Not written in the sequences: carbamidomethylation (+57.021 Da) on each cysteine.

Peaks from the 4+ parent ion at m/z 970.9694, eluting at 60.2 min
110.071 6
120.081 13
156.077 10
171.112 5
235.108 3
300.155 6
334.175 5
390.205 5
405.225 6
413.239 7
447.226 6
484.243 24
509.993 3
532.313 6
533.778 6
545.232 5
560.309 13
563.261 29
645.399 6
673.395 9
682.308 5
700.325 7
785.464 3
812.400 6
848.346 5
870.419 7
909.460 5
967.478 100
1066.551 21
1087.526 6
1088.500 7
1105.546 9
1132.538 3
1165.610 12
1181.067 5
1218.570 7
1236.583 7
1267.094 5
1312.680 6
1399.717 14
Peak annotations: [(156.077, "y1 +H"), (563.261, "y4 +PYF"), (700.325, "y5 +H"), (870.419, "y7 +GI"), (967.478, "y8 +P"), (484.243, "y8++"), (1066.551, "y9 +V"), (533.778, "y9++"), (1165.610, "y10 +V"), (1312.680, "y11 +F"), (1399.717, "y12 +S"), (1132.538, "y21++"), (1181.067, "y22++ +P"), (171.112, "b2 +LG"), (413.239, "b4 +IE"), (560.309, "b5 +F"), (673.395, "b6 +I"), (1105.546, "b10"), (1236.583, "b11 +M"), (1087.526, "b10-H2O"), (1218.570, "b11-H2O"), (532.313, "a5"), (645.399, "a6"), (235.108, "internal SF"), (300.155, "internal GIE"), (334.175, "internal VSF"), (390.205, "internal IEF"), (405.225, "internal PGIH"), (447.226, "internal GIEF"), (110.071, "imm(H)"), (120.081, "imm(F)")]
Candidates, best first:
1. LGIEFISEDTMLNGPSGSTDFGNVSFVVPGIHPYFH	90%
PTMs: none; Source protein: Xaa-Arg dipeptidase (PM20D2, Q8IYS1); Location: 334-369; Neutral mass: 3879.848 Da

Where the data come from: organism=Homo sapiens. How were the ions fragmented? By HCD.